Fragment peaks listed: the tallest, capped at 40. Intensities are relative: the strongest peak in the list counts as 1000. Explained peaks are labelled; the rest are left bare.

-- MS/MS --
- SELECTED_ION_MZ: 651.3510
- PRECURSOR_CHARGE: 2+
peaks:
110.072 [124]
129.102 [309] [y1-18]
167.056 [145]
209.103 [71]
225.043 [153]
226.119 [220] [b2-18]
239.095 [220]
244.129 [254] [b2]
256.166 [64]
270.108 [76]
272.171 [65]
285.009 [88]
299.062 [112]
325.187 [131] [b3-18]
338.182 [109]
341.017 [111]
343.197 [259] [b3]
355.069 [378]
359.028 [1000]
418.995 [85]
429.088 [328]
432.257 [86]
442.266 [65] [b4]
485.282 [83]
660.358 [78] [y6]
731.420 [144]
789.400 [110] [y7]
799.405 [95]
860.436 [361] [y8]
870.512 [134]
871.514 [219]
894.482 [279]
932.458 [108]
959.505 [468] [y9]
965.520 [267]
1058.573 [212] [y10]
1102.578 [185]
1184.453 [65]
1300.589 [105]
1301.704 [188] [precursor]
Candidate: DKVVAEAAELEK, 90%
Formula: C56H96N14O21
Precursor error: +0.0 ppm
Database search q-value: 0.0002
Organism: Candidatus Nitrosocaldus
Observed mass: 1300.687 Da
Residues the ladder does not order: D1-K2, A7-K12

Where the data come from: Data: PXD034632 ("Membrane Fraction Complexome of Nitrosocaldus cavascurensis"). The sample was obtained from Candidatus Nitrosocaldus cavascurensis. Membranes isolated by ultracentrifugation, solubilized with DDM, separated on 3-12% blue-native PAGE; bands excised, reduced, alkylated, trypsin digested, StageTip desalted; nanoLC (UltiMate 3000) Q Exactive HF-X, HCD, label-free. Conditions of this sample: material: cell membrane fraction; medium: freshwater medium with 1 mM ammonium chloride and 1 mM pyruvate; setting: bioreactor batch culture at 68 °C, pH 7.0; extract: n-dodecyl-beta-D-maltoside solubilized membrane proteins, blue-native PAGE gel bands. For digestion, trypsin was used. Fragment peaks have been charge-reduced to 1+ wherever their charge could be determined.